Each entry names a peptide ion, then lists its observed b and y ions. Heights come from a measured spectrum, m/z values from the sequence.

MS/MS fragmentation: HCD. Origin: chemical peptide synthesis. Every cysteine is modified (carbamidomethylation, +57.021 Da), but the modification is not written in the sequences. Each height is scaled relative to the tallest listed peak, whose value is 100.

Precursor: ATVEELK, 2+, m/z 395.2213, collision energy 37
147.113 85 y(1)
173.092 38 b(2)
260.197 100 y(2)
389.239 24 y(3)
518.282 64 y(4)
617.350 40 y(5)
718.398 9 y(6)

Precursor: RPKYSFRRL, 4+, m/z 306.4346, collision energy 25
254.161 40 b(2)
273.163 3 b(4)^2
281.161 2 y(6)^3
288.203 1 y(2)
296.190 4 y(4)^2
323.859 2 y(7)^3
339.706 49 y(5)^2
356.210 2 y(8)^3
382.256 10 b(3)
421.238 100 y(6)^2
485.285 16 y(7)^2
533.811 3 y(8)^2

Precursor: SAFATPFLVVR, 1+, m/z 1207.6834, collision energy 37
159.076 7 b(2)
175.119 100 y(1)
274.187 17 y(2)
306.145 88 b(3)
373.256 15 y(3)
377.182 38 b(4)
478.230 28 b(5)
486.340 14 y(4)
575.282 8 b(6)
722.351 11 b(7)
730.461 54 y(6)
831.509 8 y(7)
835.435 9 b(8)
902.546 7 y(8)
1049.614 4 y(9)
1120.651 4 y(10)

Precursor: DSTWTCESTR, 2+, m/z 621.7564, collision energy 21
175.119 3 y(1)
203.066 6 b(2)
276.167 5 y(2)
304.114 10 b(3)
363.199 11 y(3)
470.203 20 y(7)^2
490.193 12 b(4)
492.241 10 y(4)
520.727 50 y(8)^2
564.243 3 y(9)^2
591.241 10 b(5)
652.272 43 y(5)
753.320 100 y(6)
880.314 2 b(7)
939.399 47 y(7)
967.346 2 b(8)
1040.447 8 y(8)